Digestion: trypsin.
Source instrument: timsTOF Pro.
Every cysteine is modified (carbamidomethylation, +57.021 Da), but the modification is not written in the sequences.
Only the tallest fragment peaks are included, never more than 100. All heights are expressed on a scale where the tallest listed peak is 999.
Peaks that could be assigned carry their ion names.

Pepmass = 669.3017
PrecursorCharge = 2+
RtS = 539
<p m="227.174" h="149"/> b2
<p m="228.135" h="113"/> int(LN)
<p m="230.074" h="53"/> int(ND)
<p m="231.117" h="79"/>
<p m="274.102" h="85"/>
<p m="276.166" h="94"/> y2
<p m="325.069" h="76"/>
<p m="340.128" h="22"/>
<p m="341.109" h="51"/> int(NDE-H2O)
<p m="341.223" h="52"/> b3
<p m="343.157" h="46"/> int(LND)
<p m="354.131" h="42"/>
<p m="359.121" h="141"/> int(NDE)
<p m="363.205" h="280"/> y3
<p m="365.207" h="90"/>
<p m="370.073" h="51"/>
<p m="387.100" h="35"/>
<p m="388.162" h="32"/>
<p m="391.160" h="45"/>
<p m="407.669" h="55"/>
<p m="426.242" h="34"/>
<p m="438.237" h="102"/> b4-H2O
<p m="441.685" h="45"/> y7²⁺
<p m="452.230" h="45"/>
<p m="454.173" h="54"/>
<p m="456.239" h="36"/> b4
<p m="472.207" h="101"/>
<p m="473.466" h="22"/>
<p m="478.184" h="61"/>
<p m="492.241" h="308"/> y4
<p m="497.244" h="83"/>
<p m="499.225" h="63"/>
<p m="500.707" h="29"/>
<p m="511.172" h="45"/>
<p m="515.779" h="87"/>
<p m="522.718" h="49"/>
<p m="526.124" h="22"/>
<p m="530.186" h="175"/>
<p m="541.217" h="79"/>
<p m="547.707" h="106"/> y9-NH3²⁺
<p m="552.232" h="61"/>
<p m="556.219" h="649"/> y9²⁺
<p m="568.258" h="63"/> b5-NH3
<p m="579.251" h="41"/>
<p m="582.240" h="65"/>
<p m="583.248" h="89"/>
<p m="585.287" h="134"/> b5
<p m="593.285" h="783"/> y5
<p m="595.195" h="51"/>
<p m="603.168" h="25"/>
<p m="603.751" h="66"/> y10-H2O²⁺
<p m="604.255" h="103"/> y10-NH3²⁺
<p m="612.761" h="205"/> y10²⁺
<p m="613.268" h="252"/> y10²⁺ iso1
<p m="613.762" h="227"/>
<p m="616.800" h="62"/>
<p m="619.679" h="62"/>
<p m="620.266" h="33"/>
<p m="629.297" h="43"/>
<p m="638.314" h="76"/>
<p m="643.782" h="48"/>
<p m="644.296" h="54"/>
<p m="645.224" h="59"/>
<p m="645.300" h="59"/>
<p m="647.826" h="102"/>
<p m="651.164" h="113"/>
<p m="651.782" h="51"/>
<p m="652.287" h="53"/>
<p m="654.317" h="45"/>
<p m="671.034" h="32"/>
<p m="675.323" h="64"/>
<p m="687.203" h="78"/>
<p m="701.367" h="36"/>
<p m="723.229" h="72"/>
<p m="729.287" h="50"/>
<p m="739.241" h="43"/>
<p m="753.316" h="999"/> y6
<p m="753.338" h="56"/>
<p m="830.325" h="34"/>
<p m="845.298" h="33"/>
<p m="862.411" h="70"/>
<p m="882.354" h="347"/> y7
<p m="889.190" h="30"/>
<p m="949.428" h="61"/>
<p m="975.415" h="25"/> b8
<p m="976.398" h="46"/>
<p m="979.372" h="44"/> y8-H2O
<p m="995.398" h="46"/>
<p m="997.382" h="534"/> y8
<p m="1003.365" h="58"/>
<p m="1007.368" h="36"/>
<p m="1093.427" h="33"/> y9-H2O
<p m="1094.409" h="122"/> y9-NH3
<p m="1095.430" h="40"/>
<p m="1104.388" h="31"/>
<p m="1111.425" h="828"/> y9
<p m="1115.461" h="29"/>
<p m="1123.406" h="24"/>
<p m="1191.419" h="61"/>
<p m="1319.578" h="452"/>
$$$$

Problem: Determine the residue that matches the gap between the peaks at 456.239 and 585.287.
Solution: A gap of 129.048 fits glutamate (E), residue mass 129.043.

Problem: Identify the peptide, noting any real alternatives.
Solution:
  LLNDECTESTR (secure)

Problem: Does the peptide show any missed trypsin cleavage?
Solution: Count: 0.

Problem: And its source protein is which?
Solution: Transcription regulatory protein SNF2 (SNF2, P22082), residues 516 to 526.

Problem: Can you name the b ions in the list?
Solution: b2, b3, b4, b5 and b8.

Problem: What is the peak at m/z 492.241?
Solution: m/z: 492.241 | Ion: y4 | Description: the last 4 residues (ESTR), charge 1+